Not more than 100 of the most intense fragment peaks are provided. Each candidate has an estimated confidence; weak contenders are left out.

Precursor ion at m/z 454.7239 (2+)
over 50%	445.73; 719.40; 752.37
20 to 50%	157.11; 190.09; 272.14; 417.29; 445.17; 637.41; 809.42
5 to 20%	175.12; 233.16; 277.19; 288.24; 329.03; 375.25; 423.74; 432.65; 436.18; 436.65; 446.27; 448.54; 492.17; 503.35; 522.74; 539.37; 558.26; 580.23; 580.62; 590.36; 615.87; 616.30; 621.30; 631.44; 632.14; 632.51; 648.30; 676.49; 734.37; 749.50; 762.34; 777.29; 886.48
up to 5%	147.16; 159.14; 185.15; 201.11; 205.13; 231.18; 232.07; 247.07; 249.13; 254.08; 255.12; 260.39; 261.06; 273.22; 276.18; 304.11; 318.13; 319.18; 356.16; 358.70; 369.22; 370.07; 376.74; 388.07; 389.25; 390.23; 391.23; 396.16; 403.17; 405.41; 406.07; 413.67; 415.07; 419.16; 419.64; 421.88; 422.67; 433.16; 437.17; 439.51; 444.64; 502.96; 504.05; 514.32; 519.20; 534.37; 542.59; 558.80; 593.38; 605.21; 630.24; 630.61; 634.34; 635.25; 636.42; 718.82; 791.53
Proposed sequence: VGDGYELR (confidence 99%)
Elemental formula: C39H61N11O14
Monoisotopic mass: 907.4399 Da
Intensity explained: 45%
Bond coverage: 7 of 7
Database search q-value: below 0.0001
Labelled peaks: 157.11 -> b(2); 175.12 -> y(1); 254.08 -> b(3)-18; 272.14 -> b(3); 288.24 -> y(2); 329.03 -> b(4); 417.29 -> y(3); 445.73 -> precursor-18^2; 492.17 -> b(5); 580.23 -> y(4); 621.30 -> b(6); 637.41 -> y(5); 734.37 -> b(7); 752.37 -> y(6); 809.42 -> y(7)

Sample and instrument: In terms of species, the sample is from Prymnesium parvum. Proteins were digested with trypsin. Recorded with CID fragmentation (instrument: Orbitrap Fusion). Fragments were measured at unit resolution, so match them within 0.5 m/z.